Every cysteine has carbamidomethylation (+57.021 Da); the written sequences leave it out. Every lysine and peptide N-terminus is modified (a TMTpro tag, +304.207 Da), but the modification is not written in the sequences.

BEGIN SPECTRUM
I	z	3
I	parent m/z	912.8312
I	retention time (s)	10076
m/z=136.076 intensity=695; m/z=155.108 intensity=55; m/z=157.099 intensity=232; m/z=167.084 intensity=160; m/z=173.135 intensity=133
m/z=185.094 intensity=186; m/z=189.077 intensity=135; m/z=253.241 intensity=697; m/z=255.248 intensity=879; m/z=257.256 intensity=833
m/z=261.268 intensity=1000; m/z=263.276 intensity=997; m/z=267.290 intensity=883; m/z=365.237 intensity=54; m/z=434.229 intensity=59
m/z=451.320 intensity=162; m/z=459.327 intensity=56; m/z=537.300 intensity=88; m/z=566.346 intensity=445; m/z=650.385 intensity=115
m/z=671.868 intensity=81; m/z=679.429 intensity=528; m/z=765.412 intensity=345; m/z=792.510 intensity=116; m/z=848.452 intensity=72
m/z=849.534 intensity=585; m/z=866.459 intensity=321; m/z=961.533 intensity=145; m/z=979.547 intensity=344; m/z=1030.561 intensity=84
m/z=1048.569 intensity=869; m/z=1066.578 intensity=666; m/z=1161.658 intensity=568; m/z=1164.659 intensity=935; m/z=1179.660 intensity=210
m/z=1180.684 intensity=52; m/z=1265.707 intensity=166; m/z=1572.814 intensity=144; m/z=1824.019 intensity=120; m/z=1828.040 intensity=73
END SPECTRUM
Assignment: MTLDTLSIYETPSMGLLDK
P(correct): 99%
Next best: n/a
PTMs: only the fixed ones
Calculated mass: 2735.4622 Da
Mass error: +3.5 ppm
Share of listed intensity explained: 53%
Bonds covered: 14 of 18
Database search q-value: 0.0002
From protein: Eukaryotic translation initiation factor 3 subunit B (Eif3b, A0A3L7HQ14)
Protein positions: 428-446
Taxon: Cricetulus griseus
Precursor neutral mass: 2735.472 Da
Assignments: 136.076 -> immonium Y; 451.320 -> y1; 537.300 -> b2; 566.346 -> y2; 650.385 -> b3; 679.429 -> y3; 765.412 -> b4; 792.510 -> y4; 848.452 -> b5-H2O; 849.534 -> y5; 866.459 -> b5; 961.533 -> b6-H2O; 979.547 -> b6; 1048.569 -> b7-H2O; 1066.578 -> b7; 1161.658 -> b8-H2O; 1164.659 -> y8; 1179.660 -> b8; 1265.707 -> y9; 1572.814 -> b11

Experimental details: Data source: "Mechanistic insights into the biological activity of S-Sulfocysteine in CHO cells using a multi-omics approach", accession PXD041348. Sample species: Cricetulus griseus. For digestion, trypsin was used. The instrument in this experiment was timsTOF Pro.